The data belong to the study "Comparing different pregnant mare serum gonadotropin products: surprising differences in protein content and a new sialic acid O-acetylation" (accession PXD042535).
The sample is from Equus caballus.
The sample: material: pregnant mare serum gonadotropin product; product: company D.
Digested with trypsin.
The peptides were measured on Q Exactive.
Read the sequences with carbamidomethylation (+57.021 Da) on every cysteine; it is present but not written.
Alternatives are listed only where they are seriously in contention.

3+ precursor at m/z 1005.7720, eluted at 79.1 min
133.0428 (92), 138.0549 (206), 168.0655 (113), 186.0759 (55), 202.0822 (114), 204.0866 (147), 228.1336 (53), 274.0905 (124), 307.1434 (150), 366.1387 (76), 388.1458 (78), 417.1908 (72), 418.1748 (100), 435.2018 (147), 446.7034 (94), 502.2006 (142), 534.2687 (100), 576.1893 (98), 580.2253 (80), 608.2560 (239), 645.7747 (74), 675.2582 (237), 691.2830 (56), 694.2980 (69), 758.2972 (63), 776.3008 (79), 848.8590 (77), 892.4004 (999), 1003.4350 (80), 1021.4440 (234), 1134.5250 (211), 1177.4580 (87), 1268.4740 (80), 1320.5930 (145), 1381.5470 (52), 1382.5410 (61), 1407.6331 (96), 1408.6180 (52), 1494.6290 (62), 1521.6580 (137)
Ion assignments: {"a1": 133.0428, "internal NS": 202.0822, "internal IN": 228.1336, "y2": 307.1434, "internal NSGE": 388.1458, "y3-H2O": 417.1908, "y3-NH3": 418.1748, "y3": 435.2018, "y7++": 446.7034, "y4": 534.2687, "b5": 576.1893, "b6": 675.2582, "y5": 694.2980, "b7-H2O": 758.2972, "b7": 776.3008, "y7": 892.4004, "y8-H2O": 1003.4350, "y8": 1021.4440, "y9": 1134.5250, "b12": 1268.4740, "y11": 1320.5930, "b13": 1381.5470, "b13 iso1": 1382.5410, "y12": 1407.6331, "b14": 1494.6290, "y13": 1521.6580}
Peptide: CPCSAVTSTGSCIINSGELEPTCVQCK, 99%
Modifications: only the fixed ones; Chemical formula: C119H199N35O46S5; Calculated mass: 3014.2912 Da; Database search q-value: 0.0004; Measured neutral mass: 3014.294 Da; Order not fixed by the main ion series: C1-A5, S8-C12, G17-E18, P21-T22, C26-K27